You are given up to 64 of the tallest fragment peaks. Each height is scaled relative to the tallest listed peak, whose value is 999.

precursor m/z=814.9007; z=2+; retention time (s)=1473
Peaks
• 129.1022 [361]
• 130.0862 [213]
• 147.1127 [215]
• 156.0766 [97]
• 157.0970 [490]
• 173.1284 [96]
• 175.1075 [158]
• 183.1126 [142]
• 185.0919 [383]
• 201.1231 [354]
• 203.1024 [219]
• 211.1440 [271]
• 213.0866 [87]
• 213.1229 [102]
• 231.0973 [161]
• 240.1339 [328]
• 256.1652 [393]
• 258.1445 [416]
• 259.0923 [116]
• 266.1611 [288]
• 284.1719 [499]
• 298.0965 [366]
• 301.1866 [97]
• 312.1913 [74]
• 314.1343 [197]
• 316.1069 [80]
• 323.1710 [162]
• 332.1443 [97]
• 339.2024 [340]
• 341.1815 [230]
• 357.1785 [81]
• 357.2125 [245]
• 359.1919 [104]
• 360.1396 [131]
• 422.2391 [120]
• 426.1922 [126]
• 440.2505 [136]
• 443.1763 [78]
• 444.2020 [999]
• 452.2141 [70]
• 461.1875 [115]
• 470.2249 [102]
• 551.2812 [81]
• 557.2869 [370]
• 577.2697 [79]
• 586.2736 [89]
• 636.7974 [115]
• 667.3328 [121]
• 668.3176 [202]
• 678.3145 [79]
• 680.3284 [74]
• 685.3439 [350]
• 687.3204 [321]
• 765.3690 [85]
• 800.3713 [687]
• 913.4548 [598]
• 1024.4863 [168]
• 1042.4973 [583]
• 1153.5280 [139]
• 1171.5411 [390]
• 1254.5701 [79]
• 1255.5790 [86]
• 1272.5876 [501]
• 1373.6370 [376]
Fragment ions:
147.1127: y1 +K
284.1719: y2 +H
444.2020: y3 +C(+57.02)
557.2869: y4 +I
685.3439: y5 +Q
800.3713: y6 +D
913.4548: y7 +L
1042.4973: y8 +E
1171.5411: y9 +E
586.2736: y9^2
1272.5876: y10 +T
636.7974: y10^2
1373.6370: y11 +T
687.3204: y11^2
765.3690: y13^2 +GV
157.0970: b2 +VG
256.1652: b3 +V
357.2125: b4 +T
130.0862: y1-NH3
266.1611: y2-H2O
426.1922: y3-H2O
668.3176: y5-NH3
1024.4863: y8-H2O
1153.5280: y9-H2O
577.2697: y9-H2O^2
1254.5701: y10-H2O
678.3145: y11-H2O^2
339.2024: b4-H2O
440.2505: b5-H2O
129.1022: a2
173.1284: internal-VT-CO
175.1075: internal-TT-CO
183.1126: internal-VT-H2O
185.0919: internal-TT-H2O
201.1231: internal-VT
203.1024: internal-TT
213.0866: internal-TE-H2O
231.0973: internal-TE
240.1339: internal-GVT-H2O
258.1445: internal-GVT
259.0923: internal-EE
298.0965: internal-C(+57.02)H
314.1343: internal-TTE-H2O
332.1443: internal-TTE
357.1785: internal-LDQ
359.1919: internal-GVTT
360.1396: internal-TEE
461.1875: internal-TTEE
1255.5790: y10-H2O+i
Match: VGVTTEELDQIC(+57.02)HK, 0.99
PTMs: carbamidomethylation on C12
Molecular formula: C68H113N19O25S
Calculated mass: 1627.7876 Da
Bond coverage: 13 of 13
Source protein: Methionine aminopeptidase (map, B6EK58)
Organism: Aliivibrio salmonicida
Observed mass: 1627.787 Da

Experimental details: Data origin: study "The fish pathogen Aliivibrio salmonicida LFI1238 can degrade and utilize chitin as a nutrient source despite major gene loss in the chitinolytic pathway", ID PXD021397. The sample was obtained from Aliivibrio salmonicida LFI1238. The study tests whether the fish pathogen Aliivibrio salmonicida LFI1238 can degrade and use chitin despite gene decay in its chitinolytic pathway. Proteomics was done on cultures grown on beta-chitin as the sole carbon source, split into supernatant, cell pellet and substrate-bound fractions, to detect the chitinase and lytic polysaccharide monooxygenases. Recorded for this sample: strain: LFI1238; medium: minimal medium with 1% beta-chitin as sole carbon source; time: mid-exponential phase. Proteins were cut into peptides with trypsin. The mass spectrometer used was Q Exactive, with HCD as the fragmentation method.